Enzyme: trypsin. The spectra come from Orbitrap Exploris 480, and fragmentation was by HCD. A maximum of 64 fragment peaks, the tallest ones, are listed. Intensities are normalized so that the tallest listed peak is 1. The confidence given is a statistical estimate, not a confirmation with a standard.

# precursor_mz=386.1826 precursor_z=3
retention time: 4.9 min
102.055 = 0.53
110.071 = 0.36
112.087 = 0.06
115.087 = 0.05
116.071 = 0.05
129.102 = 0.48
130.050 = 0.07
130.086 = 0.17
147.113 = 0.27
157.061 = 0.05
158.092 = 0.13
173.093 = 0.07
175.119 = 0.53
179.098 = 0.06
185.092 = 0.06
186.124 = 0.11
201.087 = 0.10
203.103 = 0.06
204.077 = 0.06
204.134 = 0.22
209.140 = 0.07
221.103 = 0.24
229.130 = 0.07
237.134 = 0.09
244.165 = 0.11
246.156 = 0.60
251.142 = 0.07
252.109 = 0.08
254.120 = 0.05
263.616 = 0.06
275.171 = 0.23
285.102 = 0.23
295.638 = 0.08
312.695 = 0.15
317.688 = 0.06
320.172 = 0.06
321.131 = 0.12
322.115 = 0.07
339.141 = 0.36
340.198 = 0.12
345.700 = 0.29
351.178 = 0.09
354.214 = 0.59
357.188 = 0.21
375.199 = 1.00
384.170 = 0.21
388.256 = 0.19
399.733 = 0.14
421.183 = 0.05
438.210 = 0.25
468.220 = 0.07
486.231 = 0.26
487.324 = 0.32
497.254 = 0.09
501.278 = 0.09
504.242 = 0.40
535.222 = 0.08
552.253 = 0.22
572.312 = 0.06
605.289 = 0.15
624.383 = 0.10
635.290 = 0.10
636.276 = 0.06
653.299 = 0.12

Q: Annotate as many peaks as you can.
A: y(1) 175.119, y(2) 246.156, y(3) 375.199, y(4) 504.242, y(5) 605.289, b(3) 339.141, b(4) 438.210, b(5) 552.253, b(6) 653.299, y(1)-NH3 158.092, y(2)-NH3 229.130, y(3)-H2O 357.188, y(3)-H2O²⁺ 179.098, y(4)-H2O 486.231, b(3)-H2O 321.131, b(3)-NH3 322.115, b(4)-NH3 421.183, b(5)-NH3 535.222, b(6)-H2O 635.290, b(6)-NH3 636.276, internal-EA-CO 173.093, internal-EA 201.087, internal-HV-CO 209.140, internal-HV 237.134, internal-NH 252.109, internal-NHV 351.178, imm(E) 102.055, imm(H) 110.071, imm(R-NH3) 112.087

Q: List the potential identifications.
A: SNHVNTEEAR - very high, 99%